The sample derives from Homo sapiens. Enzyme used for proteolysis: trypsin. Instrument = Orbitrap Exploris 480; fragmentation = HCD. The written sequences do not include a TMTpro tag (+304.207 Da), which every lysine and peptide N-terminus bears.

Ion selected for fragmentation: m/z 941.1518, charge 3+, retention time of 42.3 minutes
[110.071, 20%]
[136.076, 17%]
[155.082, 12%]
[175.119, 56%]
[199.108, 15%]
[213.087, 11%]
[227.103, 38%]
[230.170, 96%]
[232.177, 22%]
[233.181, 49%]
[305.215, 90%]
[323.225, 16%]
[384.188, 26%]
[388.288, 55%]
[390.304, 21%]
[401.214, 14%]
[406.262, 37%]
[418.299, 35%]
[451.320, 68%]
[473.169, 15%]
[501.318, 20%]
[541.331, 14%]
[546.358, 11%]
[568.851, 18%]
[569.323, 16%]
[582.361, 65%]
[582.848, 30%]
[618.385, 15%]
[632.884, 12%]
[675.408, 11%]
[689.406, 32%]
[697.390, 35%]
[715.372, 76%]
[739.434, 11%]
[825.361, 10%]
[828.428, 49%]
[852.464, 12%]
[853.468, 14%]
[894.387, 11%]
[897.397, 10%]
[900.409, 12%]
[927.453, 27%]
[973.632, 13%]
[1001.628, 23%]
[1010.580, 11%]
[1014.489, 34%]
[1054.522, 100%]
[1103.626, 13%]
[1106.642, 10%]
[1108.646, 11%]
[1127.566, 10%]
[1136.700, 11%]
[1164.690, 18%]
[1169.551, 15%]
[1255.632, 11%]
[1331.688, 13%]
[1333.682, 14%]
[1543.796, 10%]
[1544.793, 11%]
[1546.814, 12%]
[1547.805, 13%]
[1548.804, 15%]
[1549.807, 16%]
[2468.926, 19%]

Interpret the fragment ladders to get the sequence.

Precursor m/z 941.1518, charge 3+, neutral mass 2820.434 Da.

For the y series, read from the C-terminus and start from water plus a proton (19.018):
y1 451.320: +432.302 = K(+304.21)
y2 582.361: +131.041 = M
y3 697.390: +115.029 = D
y4 828.428: +131.038 = M
y6 1054.522: +226.094 = perhaps E + P (order unknown)
y7 1169.551: +115.029 = D
MH+ - last y ion: 1651.89 = unidentified residues

b ladder, read from the N-terminal end, beginning with a proton (1.007):
b1 406.262: +405.255 = T with the terminal +304.21
b2 569.323: +163.061 = Y
b3 1001.628: +432.305 = K(+304.21)
b4 1164.690: +163.062 = Y

Given the precursor mass, the b ion at 1164.690 and the y ion at 1169.551 break bonds that are 488.21 apart: unidentified residues

Result: TYKY[488.21 Da]D[226.094 Da]MDMK, incomplete where a mass is shown.

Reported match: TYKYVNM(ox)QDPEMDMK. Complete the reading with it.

488.21 = VNM(ox)Q (calculated 488.205)
226.094 = PE (calculated 226.095)
Total: 2820.432 Da calculated, 2820.434 Da from the precursor.

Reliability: 99%
Ion assignments: 136.08 is imm Y, 305.22 is whole tag, 406.26 is b1, 451.32 is y1, 473.17 is int DPEM, 501.32 is b3++, 541.33 is a2, 569.32 is b2, 582.36 is y2, 582.85 is b4++, 689.41 is b6++, 697.39 is y3, 828.43 is y4, 973.63 is a3, 1001.63 is b3, 1054.52 is y6, 1136.70 is a4, 1164.69 is b4, 1169.55 is y7